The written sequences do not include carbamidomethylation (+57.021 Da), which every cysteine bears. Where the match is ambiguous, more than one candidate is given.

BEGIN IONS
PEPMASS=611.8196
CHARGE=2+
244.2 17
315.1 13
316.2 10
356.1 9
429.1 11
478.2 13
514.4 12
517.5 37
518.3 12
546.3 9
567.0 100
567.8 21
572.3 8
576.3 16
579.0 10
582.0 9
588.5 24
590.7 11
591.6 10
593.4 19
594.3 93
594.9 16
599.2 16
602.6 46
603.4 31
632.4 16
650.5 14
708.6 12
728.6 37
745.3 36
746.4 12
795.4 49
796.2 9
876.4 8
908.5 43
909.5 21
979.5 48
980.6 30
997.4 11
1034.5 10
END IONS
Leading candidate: DQAYLDAVLSK (very high)
Calculated monoisotopic mass: 1221.6241 Da; Matched intensity: 38%; Bonds covered: 6 of 10; Source protein: threonine--tRNA ligase (KP509_13G009700, A0A8T2TF66); Species: Ceratopteris richardii; Measured neutral mass: 1221.625 Da; Order not fixed by the main ion series: D1-Q2, A7-V8, L9-K11
Fragment annotation:
979.5 → y9
602.6 → p-H2O++
908.5 → y8
517.5 → y5
745.3 → y7
980.6 → y9 M+1
909.5 → y8 M+1
244.2 → b2
632.4 → y6
315.1 → b3
478.2 → b4
746.4 → y7 M+1
518.3 → y5 M+1
876.4 → b8

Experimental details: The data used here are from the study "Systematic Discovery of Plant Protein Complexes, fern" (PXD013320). The sample under study is from Ceratopteris richardii. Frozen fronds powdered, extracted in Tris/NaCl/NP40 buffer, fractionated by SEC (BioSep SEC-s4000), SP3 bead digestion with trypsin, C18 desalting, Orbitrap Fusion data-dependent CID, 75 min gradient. Sample conditions: run type: fraction series; material: frond extract; extract: native extract, size exclusion chromatography. Digestion enzyme: trypsin. Mass spectrometer used: Orbitrap Fusion. Fragment tolerance: 0.5 m/z.